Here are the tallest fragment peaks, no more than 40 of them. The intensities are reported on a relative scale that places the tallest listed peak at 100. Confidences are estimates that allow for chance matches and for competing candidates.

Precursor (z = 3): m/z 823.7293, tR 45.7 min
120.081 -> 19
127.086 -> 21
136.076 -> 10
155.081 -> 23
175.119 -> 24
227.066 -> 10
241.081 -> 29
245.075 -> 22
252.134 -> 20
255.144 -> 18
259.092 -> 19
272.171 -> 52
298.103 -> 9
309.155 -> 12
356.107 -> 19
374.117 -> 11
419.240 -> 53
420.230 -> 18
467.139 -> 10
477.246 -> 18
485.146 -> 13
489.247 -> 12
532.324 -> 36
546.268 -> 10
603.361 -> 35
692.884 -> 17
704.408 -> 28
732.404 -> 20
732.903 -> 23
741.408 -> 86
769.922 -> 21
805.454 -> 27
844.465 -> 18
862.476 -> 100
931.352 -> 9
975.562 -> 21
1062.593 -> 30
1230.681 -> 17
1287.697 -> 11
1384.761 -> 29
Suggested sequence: EEEDEEGLGPPGPASLGTTALFPR
Confidence in the match: very strong
Modified residues: none
Calculated mass: 2468.1707 Da
Bond coverage: 16 of 23
Protein match: AT-rich interactive domain-containing protein 3A (ARID3A, Q99856)
Stretches of unproven order: E3-L8, P13-A14
Fragment annotation:
862.476	y8
741.408	y15^2+
419.240	y3
272.171	y2
532.324	y4
603.361	y5
1062.593	y10
241.081	b2-H2O
1384.761	y14
704.408	y6
805.454	y7
175.119	y1
732.903	y15-H2O^2+ iso1
155.081	int. GP
245.075	int. ED
127.086	int. GP-CO
975.562	y9
769.922	y16^2+
252.134	int. GPP
732.404	y15-H2O^2+
120.081	Imm-F
356.107	int. EED-H2O
259.092	b2
844.465	y8-H2O
255.144	y2-NH3
1230.681	y12
692.884	y14^2+
485.146	b4-H2O
309.155	int. GPPG
374.117	int. EED
1287.697	y13
227.066	int. ED-H2O
931.352	b8

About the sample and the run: Derived from Homo sapiens. The fragments were produced by HCD.